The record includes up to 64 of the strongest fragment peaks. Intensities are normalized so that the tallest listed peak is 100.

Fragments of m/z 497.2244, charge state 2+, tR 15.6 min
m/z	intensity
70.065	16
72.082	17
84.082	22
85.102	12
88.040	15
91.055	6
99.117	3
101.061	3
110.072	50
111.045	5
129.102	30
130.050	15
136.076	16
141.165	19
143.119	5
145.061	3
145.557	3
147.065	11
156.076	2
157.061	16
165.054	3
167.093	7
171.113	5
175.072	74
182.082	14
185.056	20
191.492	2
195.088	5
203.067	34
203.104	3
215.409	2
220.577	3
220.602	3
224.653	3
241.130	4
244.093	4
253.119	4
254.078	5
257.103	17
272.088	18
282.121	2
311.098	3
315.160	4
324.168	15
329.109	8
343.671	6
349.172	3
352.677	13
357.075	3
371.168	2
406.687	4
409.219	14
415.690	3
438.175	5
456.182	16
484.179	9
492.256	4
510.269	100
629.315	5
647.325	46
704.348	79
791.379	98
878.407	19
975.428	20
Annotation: y1 (182.08), y2 (253.12), y3 (409.22), y4 (510.27), y5 (647.33), y5(2+) (324.17), y6 (704.35), y6(2+) (352.68), y7 (791.38), y8 (878.41), b2 (203.07), b5 (484.18), b7(2+) (371.17), b8(2+) (406.69), y4-H2O (492.26), y5-H2O (629.32), y5-H2O(2+) (315.16), y6-H2O(2+) (343.67), b2-H2O (185.06), b3-H2O (272.09), b4-H2O (329.11), a1 (88.04), a2 (175.07), a5 (456.18), internal SG (145.06), internal GH-CO (167.09), internal GH (195.09), internal SGH (282.12), imm. H (110.07), imm. Y (136.08)
Suggested sequence: DSSGHTRAY (99%)
Elemental formula: C40H60N14O16
Intensity explained: 72%
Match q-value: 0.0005
Protein match: DNA mismatch repair protein Msh6 (MSH6, P52701)
Residues the ladder does not order: none

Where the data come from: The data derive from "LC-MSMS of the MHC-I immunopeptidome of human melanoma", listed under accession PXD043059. Taxonomy: Homo sapiens. Sample conditions: extract: MHC class I immunoprecipitated peptides. Undigested sample; no protease applied. The measurements were made on orbitrap.